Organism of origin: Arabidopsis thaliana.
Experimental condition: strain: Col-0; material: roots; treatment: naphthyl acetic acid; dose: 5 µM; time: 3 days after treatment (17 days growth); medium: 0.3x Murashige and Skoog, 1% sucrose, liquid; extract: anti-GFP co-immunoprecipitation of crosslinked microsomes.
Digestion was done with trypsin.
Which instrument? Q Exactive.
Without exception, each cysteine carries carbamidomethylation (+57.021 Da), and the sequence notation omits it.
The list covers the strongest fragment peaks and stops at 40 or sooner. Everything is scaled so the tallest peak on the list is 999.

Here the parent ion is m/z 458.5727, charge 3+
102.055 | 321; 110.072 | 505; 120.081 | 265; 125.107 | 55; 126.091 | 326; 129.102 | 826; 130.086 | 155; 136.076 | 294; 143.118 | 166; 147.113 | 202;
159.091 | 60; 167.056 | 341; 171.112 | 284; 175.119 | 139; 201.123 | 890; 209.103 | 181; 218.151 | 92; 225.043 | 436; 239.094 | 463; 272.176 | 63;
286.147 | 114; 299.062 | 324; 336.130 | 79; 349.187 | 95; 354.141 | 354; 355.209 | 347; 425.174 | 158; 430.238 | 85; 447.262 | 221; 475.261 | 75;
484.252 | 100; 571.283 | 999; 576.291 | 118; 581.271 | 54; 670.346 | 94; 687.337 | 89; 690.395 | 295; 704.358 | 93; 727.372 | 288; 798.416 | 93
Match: [+42.0106]-KYIEAGVSEHAK (confidence 90%)
Formula: C61H96N16O20 | Error: -1.8 ppm | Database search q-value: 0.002 | Neutral mass: 1372.696 Da | Order taken from the database: Y2-I3
Fragment ions: 102.055 Imm-E | 110.072 Imm-H | 129.102 y1-H2O | 130.086 y1-NH3 | 136.076 Imm-Y | 143.118 a1 | 147.113 y1 | 171.112 b1 | 201.123 y2-NH3 | 209.103 internal HA | 218.151 y2 | 286.147 y5++ | 336.130 internal SEH-H2O | 354.141 internal SEH | 355.209 y3 | 430.238 b3-NH3 | 447.262 b3 | 484.252 y4 | 571.283 y5 | 670.346 y6 | 687.337 b6-NH3 | 704.358 b6 | 727.372 y7 | 798.416 y8